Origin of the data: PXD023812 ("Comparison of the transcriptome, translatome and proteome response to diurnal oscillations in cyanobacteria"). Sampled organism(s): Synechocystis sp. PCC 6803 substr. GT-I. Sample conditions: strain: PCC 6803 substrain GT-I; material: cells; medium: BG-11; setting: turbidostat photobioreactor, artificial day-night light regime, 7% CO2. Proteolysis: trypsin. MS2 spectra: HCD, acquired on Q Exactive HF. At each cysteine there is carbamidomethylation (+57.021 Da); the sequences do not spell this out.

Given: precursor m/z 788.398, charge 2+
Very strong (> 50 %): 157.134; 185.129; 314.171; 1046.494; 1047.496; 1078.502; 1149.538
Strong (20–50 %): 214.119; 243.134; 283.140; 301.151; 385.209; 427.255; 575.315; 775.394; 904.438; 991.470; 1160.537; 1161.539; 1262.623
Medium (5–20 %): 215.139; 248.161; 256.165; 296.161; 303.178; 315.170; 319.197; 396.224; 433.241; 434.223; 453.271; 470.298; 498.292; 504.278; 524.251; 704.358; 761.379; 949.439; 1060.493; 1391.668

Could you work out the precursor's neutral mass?
From (m/z − 1.00728) × 2 we get 1574.781 Da.

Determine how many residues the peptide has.
16 residues long.

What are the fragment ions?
{"248.161": "y2", "319.197": "y3", "433.241": "y4", "504.278": "y5", "575.315": "y6", "704.358": "y7", "775.394": "y8", "904.438": "y9", "991.470": "y10", "1078.502": "y11", "1149.538": "y12", "1262.623": "y13", "1391.668": "y14", "185.129": "b2", "314.171": "b3", "427.255": "b4", "498.292": "b5", "1060.493": "y11-H2O", "296.161": "b3-H2O", "157.134": "a2", "470.298": "a5", "215.139": "internal LE-CO", "243.134": "internal LE"}

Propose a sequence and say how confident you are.
#1 ALELASSEAEAANATK: 99%

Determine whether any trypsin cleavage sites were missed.
None were missed.